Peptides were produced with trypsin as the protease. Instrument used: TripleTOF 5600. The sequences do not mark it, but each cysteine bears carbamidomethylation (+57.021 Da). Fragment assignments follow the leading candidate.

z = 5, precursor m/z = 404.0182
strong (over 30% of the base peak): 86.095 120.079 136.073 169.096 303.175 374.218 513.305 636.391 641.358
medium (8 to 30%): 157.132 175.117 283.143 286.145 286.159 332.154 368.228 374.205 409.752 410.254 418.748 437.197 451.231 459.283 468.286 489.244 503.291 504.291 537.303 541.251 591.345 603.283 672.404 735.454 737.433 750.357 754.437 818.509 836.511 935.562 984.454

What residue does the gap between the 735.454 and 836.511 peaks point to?
A gap of 101.057 fits threonine (T), residue mass 101.048.

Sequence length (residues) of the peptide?
Number of residues: 18.

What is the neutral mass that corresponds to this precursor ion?
The calculation (m/z − 1.00728) × 5 returns 2015.055 Da.

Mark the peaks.
175.117: y1
303.175: y2
374.218: y3
489.244: y4
603.283: y5
750.357: y6
984.454: y8
541.251: y9²⁺
636.391: b6
735.454: b7
368.228: b7²⁺
836.511: b8
418.748: b8²⁺
935.562: b9
468.286: b9²⁺
409.752: b8-H2O²⁺
459.283: b9-H2O²⁺
169.096: PA internal
120.079: immonium F
136.073: immonium Y

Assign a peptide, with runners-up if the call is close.
KVTHAVVTVPAYFNDAQR
Estimated confidence: 99%

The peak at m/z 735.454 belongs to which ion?
At m/z 735.454: b7, corresponding to the first 7 residues (KVTHAVV), charge 1+.

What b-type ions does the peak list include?
b6, b7, b8 and b9.

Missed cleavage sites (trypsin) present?
1 altogether: after K1.